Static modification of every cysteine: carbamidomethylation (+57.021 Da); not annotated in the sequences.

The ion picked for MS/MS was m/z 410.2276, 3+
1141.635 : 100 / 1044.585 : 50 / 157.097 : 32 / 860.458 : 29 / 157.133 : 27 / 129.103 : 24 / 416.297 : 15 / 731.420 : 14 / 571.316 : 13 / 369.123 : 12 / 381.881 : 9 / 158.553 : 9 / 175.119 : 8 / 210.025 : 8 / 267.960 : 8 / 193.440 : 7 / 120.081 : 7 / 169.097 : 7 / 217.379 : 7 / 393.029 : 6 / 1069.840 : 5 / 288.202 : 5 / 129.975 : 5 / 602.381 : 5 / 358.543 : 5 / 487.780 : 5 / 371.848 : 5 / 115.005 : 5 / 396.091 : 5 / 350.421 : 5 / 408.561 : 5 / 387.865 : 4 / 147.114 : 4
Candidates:
* SPAIEEWLRK	0.99
PTMs: none; Molecular formula: C56H89N15O16; Theoretical neutral mass: 1227.6612 Da; Mass error: -0.2 ppm; Explained intensity: 64%; Cleavages seen: 7 of 9; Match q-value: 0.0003; Protein's organism: Escherichia coli; Observed mass: 1227.661 Da
Fragment ions: 129.103 y1-H2O | 147.114 y1 | 157.097 a2 | 169.097 int PA | 416.297 y3 | 571.316 y9++ | 602.381 y4 | 731.420 y5 | 860.458 y6 | 1044.585 y8 | 1141.635 y9

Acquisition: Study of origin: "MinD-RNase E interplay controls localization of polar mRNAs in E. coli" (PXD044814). The specimen is from Escherichia coli. Recorded for this sample: strain: chi1488 (minicell-producing); material: minicells (cell poles); extract: anti-GFP pull-down of MS2-GFP-bound RNA, on-bead tryptic digest. Peptides were generated by digestion with trypsin. Note that the instrument was Q Exactive Plus. Fragments with a clear isotope pattern were recalculated as singly charged ions.